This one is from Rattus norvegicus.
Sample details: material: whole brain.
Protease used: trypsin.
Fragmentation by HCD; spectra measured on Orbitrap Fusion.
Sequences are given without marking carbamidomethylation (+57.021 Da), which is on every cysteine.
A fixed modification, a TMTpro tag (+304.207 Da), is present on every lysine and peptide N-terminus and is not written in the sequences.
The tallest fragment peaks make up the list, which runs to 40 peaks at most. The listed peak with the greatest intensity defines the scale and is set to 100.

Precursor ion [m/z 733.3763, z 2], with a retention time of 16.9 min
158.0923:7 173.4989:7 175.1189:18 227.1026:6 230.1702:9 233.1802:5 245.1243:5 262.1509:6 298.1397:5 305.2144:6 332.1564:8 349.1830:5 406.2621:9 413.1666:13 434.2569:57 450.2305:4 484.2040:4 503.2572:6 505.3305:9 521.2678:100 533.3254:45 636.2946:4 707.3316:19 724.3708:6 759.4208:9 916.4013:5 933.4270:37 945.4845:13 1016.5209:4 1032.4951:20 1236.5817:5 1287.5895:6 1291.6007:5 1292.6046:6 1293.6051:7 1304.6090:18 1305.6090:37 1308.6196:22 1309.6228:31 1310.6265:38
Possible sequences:
- EVPEADATSSR (high, 99%)
Modifications: only the fixed ones | Elemental formula: C54[13C]7H101N15[15N]2O24 | Precursor error: -0.0 ppm | Share of listed intensity explained: 69% | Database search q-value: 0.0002 | Protein's organism: Rattus norvegicus
Peaks accounted for: 175.12 y1; 262.15 y2; 349.18 y3; 450.23 y4; 521.27 y5; 636.29 y6; 707.33 y7; 933.43 y9; 1032.50 y10; 434.26 b1; 533.33 b2; 759.42 b4; 945.48 b6; 1016.52 b7; 158.09 y1-NH3; 245.12 y2-NH3; 332.16 y3-NH3; 503.26 y5-H2O; 916.40 y9-NH3; 406.26 a1; 505.33 a2; 724.37 prec-H2O++; 227.10 int PE; 298.14 int PEA; 413.17 int PEAD; 484.20 int PEADA; 305.21 whole tag